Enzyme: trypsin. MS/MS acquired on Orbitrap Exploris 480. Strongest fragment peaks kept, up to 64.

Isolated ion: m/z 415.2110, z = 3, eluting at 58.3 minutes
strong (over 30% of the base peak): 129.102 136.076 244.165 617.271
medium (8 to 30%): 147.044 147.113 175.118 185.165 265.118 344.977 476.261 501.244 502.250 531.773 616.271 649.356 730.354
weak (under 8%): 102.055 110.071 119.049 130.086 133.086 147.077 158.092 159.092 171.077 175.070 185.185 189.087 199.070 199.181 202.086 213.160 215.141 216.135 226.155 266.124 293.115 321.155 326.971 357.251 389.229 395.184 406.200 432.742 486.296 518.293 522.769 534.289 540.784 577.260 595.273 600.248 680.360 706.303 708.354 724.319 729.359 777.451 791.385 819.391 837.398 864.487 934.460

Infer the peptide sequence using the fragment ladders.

Precursor record: m/z 415.2110 | charge 3+ | neutral mass 1242.611 Da.

Reading the y ions from the C-terminus, with water plus a proton (19.018) as the start:
y1 147.113: +128.095 = K
y2 244.165: +97.052 = P
y3 357.251: +113.086 = L/I
y4 486.296: +129.045 = E
y5 649.356: +163.060 = Y
y6 777.451: +128.095 = K
y7 864.487: +87.036 = S
Beyond the last y ion, up to the whole peptide (MH+): 379.13 = residues not identified by this step

For the b series, read from the N-terminus and start from a proton (1.007):
b2 293.115: +292.108 = a gap consistent with E + Y
b? 595.273: +302.158 = residues not identified by this step

From b 293.115, y 864.487 and the neutral mass: 87.02 = S

Together the steps give [292.108]SSKYELPK, with each open stretch written as its mass. Read L as L or I.

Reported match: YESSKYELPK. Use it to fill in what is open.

292.108: YE, 292.106 by calculation
Peptide mass: 1242.613 Da (calculated).

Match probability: 0.99
Labelled peaks: imm E at 102.055, y1-18 at 129.102, y1-17 at 130.086, imm Y at 136.076, int SS-28 at 147.077, y1 at 147.113, int SS at 175.070, int SK at 216.135, y2-18 at 226.155, y2 at 244.165, a2 at 265.118, b2 at 293.115, y3 at 357.251, y6^2+ at 389.229, int YEL at 406.200, y7^2+ at 432.742, y8^2+ at 476.261, y4 at 486.296, y9-18^2+ at 531.773, int KYEL at 534.289, y9^2+ at 540.784, b5-18 at 577.260, b5 at 595.273, y5 at 649.356, y6 at 777.451, y7 at 864.487